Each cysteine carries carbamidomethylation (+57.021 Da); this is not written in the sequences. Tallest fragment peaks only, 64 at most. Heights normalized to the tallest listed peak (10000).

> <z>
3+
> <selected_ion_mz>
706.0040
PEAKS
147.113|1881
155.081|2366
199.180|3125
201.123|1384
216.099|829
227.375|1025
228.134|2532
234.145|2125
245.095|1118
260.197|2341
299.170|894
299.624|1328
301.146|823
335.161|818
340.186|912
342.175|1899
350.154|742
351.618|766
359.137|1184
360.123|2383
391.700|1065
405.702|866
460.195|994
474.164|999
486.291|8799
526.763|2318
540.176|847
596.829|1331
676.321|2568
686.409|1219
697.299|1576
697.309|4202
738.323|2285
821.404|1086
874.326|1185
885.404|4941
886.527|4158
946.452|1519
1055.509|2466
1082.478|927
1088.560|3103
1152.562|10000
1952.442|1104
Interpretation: LIGGPM[Oxidation]DYTPGIFEM[Oxidation]DISK, probability 90%
Theoretical neutral mass: 2114.9904 Da
Precursor error: -0.1 ppm
Matched intensity: 39%
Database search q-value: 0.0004
Neutral mass: 2114.990 Da
Order not shown by the fragments: L1-T9, G11-I12, F13-I17
Peak labels: y1 at 147.113, a2 at 199.180, internal-IGG at 228.134, y2 at 234.145, internal-GGPM[Oxidation] at 359.137, internal-PM[Oxidation]D at 360.123, y7-CH4SO at 821.404, y7 at 885.404, y9 at 1055.509, y10-CH4SO at 1088.560, y10 at 1152.562

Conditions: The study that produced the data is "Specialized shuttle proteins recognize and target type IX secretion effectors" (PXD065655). The specimen is from Flavobacterium johnsoniae. Recorded for this sample: strain: CJ1827 (streptomycin-resistant derivative of ATCC 17061); material: cell lysate; medium: Casitone Yeast Extract (CYE); extract: anti-GFP co-immunoprecipitation after DSSO cross-linking. The peptides come from proteins digested with trypsin. Run on Q Exactive Plus. Fragment m/z values are singly charged equivalents where a charge could be assigned, and as recorded otherwise.